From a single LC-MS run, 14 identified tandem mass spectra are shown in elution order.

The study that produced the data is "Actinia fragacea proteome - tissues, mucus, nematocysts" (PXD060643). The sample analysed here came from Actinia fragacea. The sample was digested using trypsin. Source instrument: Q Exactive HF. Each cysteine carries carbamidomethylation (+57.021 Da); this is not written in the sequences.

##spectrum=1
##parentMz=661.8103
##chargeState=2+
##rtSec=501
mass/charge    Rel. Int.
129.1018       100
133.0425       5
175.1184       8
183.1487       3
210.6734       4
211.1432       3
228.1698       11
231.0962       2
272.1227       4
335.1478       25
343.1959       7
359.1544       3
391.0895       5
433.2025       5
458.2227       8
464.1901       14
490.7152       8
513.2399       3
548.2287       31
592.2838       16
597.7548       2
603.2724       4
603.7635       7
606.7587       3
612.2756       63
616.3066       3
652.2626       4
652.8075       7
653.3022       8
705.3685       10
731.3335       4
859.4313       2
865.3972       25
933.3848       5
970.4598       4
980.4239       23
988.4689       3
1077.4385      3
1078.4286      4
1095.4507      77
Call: VKDDCLKECR [confident, 99%]
Share of listed intensity explained: 75% | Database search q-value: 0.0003 | Measured neutral mass: 1321.606 Da
Interpreted peaks: 175.1184 y1; 335.1478 y2; 464.1901 y3; 592.2838 y4; 705.3685 y5; 865.3972 y6; 433.2025 y6++; 980.4239 y7; 490.7152 y7++; 1095.4507 y8; 548.2287 y8++; 612.2756 y9++; 228.1698 b2; 343.1959 b3; 458.2227 b4; 731.3335 b6; 859.4313 b7; 988.4689 b8; 1077.4385 y8-H2O; 1078.4286 y8-NH3; 603.2724 y9-H2O++; 603.7635 y9-NH3++; 211.1432 b2-NH3; 970.4598 b8-H2O; 652.8075 parent-H2O++; 653.3022 parent-NH3++; 359.1544 internal KDD; 391.0895 internal DDC; 133.0425 immonium C(cam)

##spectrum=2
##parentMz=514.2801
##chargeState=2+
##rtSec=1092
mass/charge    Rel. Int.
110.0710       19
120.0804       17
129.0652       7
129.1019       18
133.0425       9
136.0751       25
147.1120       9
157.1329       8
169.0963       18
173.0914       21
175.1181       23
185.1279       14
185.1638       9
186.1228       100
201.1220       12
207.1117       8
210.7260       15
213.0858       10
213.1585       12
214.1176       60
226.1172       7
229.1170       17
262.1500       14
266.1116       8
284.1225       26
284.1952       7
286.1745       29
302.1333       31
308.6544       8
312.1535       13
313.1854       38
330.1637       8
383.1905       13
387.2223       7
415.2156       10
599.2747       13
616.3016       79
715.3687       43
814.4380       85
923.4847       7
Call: NVVVPQESR [confident, 99%]
Share of listed intensity explained: 53% | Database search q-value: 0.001 | Measured neutral mass: 1026.546 Da
Interpreted peaks: 175.1181 y1; 262.1500 y2; 616.3016 y5; 308.6544 y5++; 715.3687 y6; 814.4380 y7; 214.1176 b2; 313.1854 b3; 599.2747 y5-NH3; 186.1228 a2; 226.1172 internal PQ

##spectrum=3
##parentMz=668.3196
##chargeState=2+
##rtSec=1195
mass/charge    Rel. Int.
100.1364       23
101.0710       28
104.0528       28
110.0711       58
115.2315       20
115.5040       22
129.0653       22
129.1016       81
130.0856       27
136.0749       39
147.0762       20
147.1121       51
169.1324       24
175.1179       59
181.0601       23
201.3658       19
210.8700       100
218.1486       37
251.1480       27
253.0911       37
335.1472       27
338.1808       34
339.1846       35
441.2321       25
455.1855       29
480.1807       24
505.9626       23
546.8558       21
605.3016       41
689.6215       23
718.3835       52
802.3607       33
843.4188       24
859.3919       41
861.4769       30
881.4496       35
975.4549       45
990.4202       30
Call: TTDHYLAGMQAK [confident, 99%]
Share of listed intensity explained: 48% | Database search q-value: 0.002 | Measured neutral mass: 1334.625 Da
Interpreted peaks: 147.1121 y1; 218.1486 y2; 605.3016 y6; 718.3835 y7; 881.4496 y8; 441.2321 y8++; 455.1855 b4; 802.3607 b7; 859.3919 b8; 990.4202 b9; 129.1016 y1-H2O; 130.0856 y1-NH3; 101.0710 immonium Q; 104.0528 immonium M; 110.0711 immonium H; 136.0749 immonium Y

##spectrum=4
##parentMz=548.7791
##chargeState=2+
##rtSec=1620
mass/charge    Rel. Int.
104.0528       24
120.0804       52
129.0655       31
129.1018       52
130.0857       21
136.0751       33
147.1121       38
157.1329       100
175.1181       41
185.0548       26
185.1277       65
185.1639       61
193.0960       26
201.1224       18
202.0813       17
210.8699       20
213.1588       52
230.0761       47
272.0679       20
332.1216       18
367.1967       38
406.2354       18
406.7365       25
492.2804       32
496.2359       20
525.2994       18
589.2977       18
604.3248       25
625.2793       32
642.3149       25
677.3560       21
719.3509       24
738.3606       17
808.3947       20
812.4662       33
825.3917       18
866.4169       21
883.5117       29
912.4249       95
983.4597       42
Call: LASSLEEYGK [confident, 99%]
Share of listed intensity explained: 43% | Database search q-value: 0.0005 | Measured neutral mass: 1095.544 Da
Interpreted peaks: 147.1121 y1; 367.1967 y3; 496.2359 y4; 625.2793 y5; 738.3606 y6; 825.3917 y7; 912.4249 y8; 983.4597 y9; 185.1277 b2; 129.1018 y1-H2O; 130.0857 y1-NH3; 157.1329 a2; 136.0751 immonium Y

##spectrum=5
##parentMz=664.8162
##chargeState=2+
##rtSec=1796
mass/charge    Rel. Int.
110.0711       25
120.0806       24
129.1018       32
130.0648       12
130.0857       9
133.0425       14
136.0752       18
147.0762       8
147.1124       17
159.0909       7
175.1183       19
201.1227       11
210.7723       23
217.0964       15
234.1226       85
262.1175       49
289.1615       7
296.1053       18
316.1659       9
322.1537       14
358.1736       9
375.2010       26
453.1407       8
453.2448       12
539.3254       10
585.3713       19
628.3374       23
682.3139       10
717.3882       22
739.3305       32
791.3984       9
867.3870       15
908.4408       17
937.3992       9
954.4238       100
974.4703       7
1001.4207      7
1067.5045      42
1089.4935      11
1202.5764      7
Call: NFISQGTYENR [confident, 99%]
Share of listed intensity explained: 56% | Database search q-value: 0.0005 | Measured neutral mass: 1327.618 Da
Interpreted peaks: 175.1183 y1; 289.1615 y2; 682.3139 y5; 739.3305 y6; 867.3870 y7; 954.4238 y8; 1067.5045 y9; 262.1175 b2; 375.2010 b3; 937.3992 y8-NH3; 358.1736 b3-NH3; 234.1226 a2; 201.1227 internal IS; 120.0806 immonium F; 136.0752 immonium Y

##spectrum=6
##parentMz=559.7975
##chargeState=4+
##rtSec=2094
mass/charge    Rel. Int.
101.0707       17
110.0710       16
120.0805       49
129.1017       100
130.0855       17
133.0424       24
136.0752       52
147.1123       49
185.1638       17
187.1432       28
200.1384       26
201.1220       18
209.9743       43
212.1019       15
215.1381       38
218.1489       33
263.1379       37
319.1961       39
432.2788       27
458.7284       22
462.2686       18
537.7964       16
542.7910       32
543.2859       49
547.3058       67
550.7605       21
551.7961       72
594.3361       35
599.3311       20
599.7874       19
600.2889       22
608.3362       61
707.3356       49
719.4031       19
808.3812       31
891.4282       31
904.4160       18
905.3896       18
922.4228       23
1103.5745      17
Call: KGYLKEPNTAIVNTCDLTAK [confident, 99%]
Share of listed intensity explained: 71% | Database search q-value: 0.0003 | Measured neutral mass: 2235.161 Da
Interpreted peaks: 147.1123 y1; 218.1489 y2; 319.1961 y3; 432.2788 y4; 547.3058 y5; 707.3356 y6; 808.3812 y7; 922.4228 y8; 462.2686 b4; 719.4031 b6; 551.7961 b10++; 608.3362 b11++; 129.1017 y1-H2O; 130.0855 y1-NH3; 200.1384 y2-H2O; 201.1220 y2-NH3; 904.4160 y8-H2O; 542.7910 b10-H2O++; 543.2859 b10-NH3++; 599.3311 b11-H2O++; 187.1432 internal LT-CO; 212.1019 internal PN; 215.1381 internal LT; 133.0424 immonium C(cam); 136.0752 immonium Y

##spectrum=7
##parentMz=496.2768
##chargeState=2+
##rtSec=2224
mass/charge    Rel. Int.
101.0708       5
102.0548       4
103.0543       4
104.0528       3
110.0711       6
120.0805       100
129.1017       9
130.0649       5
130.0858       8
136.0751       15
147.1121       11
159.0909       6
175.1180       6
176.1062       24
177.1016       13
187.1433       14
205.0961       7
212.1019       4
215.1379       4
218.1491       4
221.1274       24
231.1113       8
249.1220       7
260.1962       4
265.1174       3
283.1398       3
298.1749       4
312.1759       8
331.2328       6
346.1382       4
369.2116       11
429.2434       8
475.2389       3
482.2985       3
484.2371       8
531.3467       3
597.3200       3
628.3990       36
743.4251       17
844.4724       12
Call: FTDPSIAIK [confident, 99%]
Share of listed intensity explained: 62% | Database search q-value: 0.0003 | Measured neutral mass: 990.539 Da
Interpreted peaks: 147.1121 y1; 260.1962 y2; 331.2328 y3; 531.3467 y5; 628.3990 y6; 743.4251 y7; 844.4724 y8; 249.1220 b2; 129.1017 y1-H2O; 130.0858 y1-NH3; 231.1113 b2-H2O; 346.1382 b3-H2O; 221.1274 a2; 298.1749 internal PSI; 369.2116 internal PSIA; 120.0805 immonium F

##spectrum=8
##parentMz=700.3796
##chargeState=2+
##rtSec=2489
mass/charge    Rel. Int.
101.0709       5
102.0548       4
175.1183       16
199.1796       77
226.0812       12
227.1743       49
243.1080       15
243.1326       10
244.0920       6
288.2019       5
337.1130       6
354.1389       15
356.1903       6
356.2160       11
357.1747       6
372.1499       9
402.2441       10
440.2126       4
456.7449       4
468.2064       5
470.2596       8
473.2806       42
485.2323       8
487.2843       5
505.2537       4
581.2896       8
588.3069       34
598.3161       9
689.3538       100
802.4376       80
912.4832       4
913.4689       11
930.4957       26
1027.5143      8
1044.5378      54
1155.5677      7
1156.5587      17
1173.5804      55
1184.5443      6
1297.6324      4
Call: LLENQLTDANIR [confident, 99%]
Share of listed intensity explained: 96% | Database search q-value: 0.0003 | Measured neutral mass: 1398.745 Da
Interpreted peaks: 175.1183 y1; 288.2019 y2; 402.2441 y3; 473.2806 y4; 588.3069 y5; 689.3538 y6; 802.4376 y7; 930.4957 y8; 1044.5378 y9; 1173.5804 y10; 227.1743 b2; 356.2160 b3; 470.2596 b4; 598.3161 b5; 912.4832 y8-H2O; 913.4689 y8-NH3; 456.7449 y8-H2O++; 1027.5143 y9-NH3; 1155.5677 y10-H2O; 1156.5587 y10-NH3; 581.2896 b5-NH3; 199.1796 a2; 226.0812 internal EN-H2O; 243.1080 internal NQ; 243.1326 internal LE; 244.0920 internal EN; 354.1389 internal ENQ-H2O; 356.1903 internal NQL; 357.1747 internal LEN; 372.1499 internal ENQ; 485.2323 internal LENQ; 101.0709 immonium Q; 102.0548 immonium E

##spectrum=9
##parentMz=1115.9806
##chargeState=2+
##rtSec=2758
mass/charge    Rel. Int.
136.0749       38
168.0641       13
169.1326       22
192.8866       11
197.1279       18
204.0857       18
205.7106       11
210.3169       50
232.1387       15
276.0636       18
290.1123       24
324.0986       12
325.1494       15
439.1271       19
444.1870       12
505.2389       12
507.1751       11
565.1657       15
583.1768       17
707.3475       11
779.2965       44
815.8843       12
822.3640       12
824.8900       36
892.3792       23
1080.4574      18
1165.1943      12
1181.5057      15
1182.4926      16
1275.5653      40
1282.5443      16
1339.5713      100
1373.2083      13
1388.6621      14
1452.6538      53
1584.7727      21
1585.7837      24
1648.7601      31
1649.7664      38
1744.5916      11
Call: GSYCDPVLGTTEEDM[+15.9949]TNLGR [fairly confident, 90%]
Share of listed intensity explained: 78% | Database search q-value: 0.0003 | Measured neutral mass: 2229.947 Da
Interpreted peaks: 232.1387 y2; 707.3475 y6; 822.3640 y7; 1080.4574 y9; 1181.5057 y10; 1282.5443 y11; 1339.5713 y12; 1452.6538 y13; 1648.7601 y15; 824.8900 y15++; 583.1768 b5; 779.2965 b7; 892.3792 b8; 1275.5653 y12-CH4SO; 1388.6621 y13-CH4SO; 1584.7727 y15-CH4SO; 815.8843 y15-H2O++; 290.1123 b3-H2O; 565.1657 b5-H2O; 169.1326 internal PV-CO; 197.1279 internal PV; 276.0636 internal CD; 324.0986 internal YC; 439.1271 internal YCD; 136.0749 immonium Y; 1585.7837 y15-CH4SO iso1; 1649.7664 y15 iso1

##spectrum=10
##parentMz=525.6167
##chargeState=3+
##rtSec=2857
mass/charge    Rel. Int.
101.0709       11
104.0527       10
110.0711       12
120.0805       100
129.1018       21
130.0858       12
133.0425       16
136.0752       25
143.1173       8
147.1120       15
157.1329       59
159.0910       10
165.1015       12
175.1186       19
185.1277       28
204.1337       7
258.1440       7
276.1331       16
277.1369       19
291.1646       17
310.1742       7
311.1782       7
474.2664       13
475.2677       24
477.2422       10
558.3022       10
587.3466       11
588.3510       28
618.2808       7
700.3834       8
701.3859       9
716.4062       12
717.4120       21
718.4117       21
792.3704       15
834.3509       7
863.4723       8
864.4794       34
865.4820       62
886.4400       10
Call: KGGMIAVDNVLWSGK [fairly confident, 90%]
Share of listed intensity explained: 16% | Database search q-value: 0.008 | Measured neutral mass: 1573.828 Da
Interpreted peaks: 147.1120 y1; 204.1337 y2; 291.1646 y3; 477.2422 y4; 558.3022 b6; 886.4400 b9; 129.1018 y1-H2O; 130.0858 y1-NH3; 104.0527 immonium M; 159.0910 immonium W

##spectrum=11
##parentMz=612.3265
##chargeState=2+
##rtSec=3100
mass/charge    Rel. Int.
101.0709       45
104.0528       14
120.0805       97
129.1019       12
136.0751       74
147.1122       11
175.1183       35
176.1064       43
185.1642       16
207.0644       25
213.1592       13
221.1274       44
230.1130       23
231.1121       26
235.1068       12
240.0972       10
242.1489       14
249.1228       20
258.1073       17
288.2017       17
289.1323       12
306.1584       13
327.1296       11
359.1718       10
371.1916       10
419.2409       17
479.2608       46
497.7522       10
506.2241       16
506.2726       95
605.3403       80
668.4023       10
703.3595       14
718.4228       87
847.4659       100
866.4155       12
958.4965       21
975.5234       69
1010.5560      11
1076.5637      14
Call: FTQELVSIMR [confident, 99%]
Share of listed intensity explained: 78% | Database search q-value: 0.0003 | Measured neutral mass: 1222.638 Da
Interpreted peaks: 175.1183 y1; 306.1584 y2; 419.2409 y3; 506.2726 y4; 605.3403 y5; 718.4228 y6; 847.4659 y7; 975.5234 y8; 1076.5637 y9; 249.1228 b2; 506.2241 b4; 289.1323 y2-NH3; 958.4965 y8-NH3; 479.2608 y8-H2O++; 231.1121 b2-H2O; 359.1718 b3-H2O; 221.1274 a2; 185.1642 internal LV-CO; 213.1592 internal LV; 230.1130 internal TQ; 240.0972 internal QE-H2O; 258.1073 internal QE; 371.1916 internal QEL; 101.0709 immonium Q; 104.0528 immonium M; 120.0805 immonium F

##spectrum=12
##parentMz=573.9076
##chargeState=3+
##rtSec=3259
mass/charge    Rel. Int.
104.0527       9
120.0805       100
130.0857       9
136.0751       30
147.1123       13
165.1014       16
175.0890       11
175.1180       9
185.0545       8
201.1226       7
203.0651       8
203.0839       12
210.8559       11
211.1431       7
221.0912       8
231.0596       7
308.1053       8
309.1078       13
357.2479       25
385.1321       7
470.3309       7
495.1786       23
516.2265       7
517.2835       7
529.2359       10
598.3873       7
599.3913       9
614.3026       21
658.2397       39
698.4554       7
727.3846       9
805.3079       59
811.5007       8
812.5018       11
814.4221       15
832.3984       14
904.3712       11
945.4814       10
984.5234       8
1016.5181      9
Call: DDTALNDAVFYCCR [confident, 99%]
Share of listed intensity explained: 49% | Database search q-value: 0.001 | Measured neutral mass: 1718.701 Da
Interpreted peaks: 175.1180 y1; 495.1786 y3; 658.2397 y4; 805.3079 y5; 904.3712 y6; 231.0596 b2; 516.2265 b5; 385.1321 b4-H2O; 203.0651 a2; 120.0805 immonium F; 136.0751 immonium Y

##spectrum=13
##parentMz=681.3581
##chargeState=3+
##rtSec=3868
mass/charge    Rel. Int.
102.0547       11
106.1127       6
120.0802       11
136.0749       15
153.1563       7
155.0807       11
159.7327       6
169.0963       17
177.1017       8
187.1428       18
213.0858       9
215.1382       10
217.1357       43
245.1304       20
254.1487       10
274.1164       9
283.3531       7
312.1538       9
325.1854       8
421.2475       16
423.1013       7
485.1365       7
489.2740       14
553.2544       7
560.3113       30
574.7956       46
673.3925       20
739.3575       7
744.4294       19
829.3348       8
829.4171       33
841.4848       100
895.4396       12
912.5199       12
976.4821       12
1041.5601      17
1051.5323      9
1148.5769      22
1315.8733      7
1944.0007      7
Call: MLPDVSASSLEAPAIAINSR [fairly confident, 90%]
Share of listed intensity explained: 52% | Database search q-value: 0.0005 | Measured neutral mass: 2041.052 Da
Interpreted peaks: 489.2740 y4; 560.3113 y5; 673.3925 y6; 744.4294 y7; 841.4848 y8; 421.2475 y8++; 912.5199 y9; 1041.5601 y10; 245.1304 b2; 217.1357 a2; 169.0963 internal AP; 213.0858 internal PD; 312.1538 internal PDV; 102.0547 immonium E

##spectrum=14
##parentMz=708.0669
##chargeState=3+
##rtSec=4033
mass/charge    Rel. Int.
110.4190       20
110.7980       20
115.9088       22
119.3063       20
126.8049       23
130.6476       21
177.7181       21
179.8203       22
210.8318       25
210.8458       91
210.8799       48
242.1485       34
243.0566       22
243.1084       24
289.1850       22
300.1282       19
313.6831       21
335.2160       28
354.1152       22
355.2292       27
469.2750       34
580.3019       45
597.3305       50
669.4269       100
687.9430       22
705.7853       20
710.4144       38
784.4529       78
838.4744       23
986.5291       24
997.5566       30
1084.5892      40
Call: LQQNLIQISSNVDPLAVAAK [fairly confident, 90%]
Share of listed intensity explained: 54% | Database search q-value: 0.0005 | Measured neutral mass: 2121.179 Da
Interpreted peaks: 289.1850 y3; 669.4269 y7; 335.2160 y7++; 784.4529 y8; 997.5566 y10; 1084.5892 y11; 242.1485 b2; 597.3305 b5; 710.4144 b6; 838.4744 b7; 580.3019 b5-NH3; 243.1084 internal QN; 355.2292 internal LIQ; 469.2750 internal QNLI